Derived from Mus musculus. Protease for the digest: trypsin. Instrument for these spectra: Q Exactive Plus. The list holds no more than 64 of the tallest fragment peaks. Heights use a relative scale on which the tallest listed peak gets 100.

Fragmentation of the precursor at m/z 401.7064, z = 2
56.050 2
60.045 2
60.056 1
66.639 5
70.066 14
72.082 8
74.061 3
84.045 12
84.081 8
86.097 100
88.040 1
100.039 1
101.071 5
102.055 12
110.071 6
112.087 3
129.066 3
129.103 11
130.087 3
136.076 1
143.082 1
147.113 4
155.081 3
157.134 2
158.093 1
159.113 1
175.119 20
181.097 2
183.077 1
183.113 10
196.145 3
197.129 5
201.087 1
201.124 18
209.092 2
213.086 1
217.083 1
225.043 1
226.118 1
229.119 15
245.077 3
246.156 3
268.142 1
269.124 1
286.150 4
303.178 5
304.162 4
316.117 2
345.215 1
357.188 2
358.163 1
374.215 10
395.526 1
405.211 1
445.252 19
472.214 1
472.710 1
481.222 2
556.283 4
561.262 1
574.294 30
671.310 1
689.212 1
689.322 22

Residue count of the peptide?
It contains 7 residues.

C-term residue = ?
R (arginine).

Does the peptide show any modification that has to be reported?
No, none to report.

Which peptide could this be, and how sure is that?
LDEAAQR
Confidence: high
Other contenders: none found

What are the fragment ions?
86.097 -> Imm-L/I; 574.294 -> y5; 689.322 -> y6; 175.119 -> y1; 445.252 -> y4; 201.124 -> a2; 229.119 -> b2; 84.045 -> Imm-E-H2O; 102.055 -> Imm-E; 374.215 -> y3; 101.071 -> Imm-Q; 303.178 -> y2; 556.283 -> y5-H2O; 286.150 -> y2-NH3; 245.077 -> DE internal; 112.087 -> Imm-R-NH3; 357.188 -> y3-NH3; 316.117 -> DEA internal; 358.163 -> b3; 88.040 -> Imm-D; 217.083 -> DE-CO internal; 158.093 -> y1-NH3; 183.077 -> EA-H2O internal; 143.082 -> AA internal; 671.310 -> y6-H2O; 201.087 -> EA internal

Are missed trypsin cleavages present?
Missed sites: 0.